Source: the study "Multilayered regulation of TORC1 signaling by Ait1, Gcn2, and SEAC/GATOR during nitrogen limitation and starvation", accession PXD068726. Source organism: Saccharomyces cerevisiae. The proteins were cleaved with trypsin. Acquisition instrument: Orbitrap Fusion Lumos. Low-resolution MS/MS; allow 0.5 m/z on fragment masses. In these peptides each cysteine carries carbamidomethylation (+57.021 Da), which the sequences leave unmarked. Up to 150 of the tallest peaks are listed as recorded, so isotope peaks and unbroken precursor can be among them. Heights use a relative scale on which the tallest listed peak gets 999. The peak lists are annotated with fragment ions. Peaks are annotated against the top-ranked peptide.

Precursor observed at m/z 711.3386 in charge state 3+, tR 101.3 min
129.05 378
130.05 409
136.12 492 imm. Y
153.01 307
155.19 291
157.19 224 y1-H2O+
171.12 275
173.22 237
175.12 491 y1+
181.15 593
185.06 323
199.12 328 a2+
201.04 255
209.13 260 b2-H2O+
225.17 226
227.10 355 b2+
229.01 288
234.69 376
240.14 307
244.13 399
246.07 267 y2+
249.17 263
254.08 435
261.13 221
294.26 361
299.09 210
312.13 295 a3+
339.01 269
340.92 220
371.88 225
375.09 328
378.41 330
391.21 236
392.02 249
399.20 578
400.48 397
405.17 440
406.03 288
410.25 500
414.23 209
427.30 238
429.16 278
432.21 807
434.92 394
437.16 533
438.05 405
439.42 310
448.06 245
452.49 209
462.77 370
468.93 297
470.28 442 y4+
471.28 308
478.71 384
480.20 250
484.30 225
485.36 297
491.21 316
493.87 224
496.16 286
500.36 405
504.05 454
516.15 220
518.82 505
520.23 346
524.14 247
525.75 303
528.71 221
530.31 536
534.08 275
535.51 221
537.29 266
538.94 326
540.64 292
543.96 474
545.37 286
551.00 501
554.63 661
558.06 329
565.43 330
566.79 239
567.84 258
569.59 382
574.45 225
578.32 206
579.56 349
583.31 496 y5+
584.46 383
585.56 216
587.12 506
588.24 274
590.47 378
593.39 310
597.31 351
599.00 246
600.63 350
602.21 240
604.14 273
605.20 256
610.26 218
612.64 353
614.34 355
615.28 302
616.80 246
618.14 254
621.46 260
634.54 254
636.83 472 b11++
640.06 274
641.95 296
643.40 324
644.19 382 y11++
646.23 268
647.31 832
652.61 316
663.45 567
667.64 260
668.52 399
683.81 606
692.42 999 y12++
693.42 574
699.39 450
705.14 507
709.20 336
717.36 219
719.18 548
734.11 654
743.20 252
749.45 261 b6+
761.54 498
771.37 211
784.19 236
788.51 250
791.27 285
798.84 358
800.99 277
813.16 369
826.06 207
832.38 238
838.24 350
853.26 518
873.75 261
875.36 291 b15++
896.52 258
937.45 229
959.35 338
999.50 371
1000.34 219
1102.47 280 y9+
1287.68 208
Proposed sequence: EPIDIT(ph)PPSQNNYLSHAR
Match confidence: probable
Also possible: EPIDITPPS(ph)QNNYLSHAR (unlikely)
Chemical formula: C89H139N26O33P | Calculated mass: 2130.9735 Da | Matched intensity: 12% | Cleavages seen: 10 of 17 | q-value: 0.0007 | Protein's organism: Saccharomyces cerevisiae | Precursor neutral mass: 2130.994 Da | Residues the ladder does not order: E1-P2, I3-T6, P8-S9, Q10-N11, N12-Y13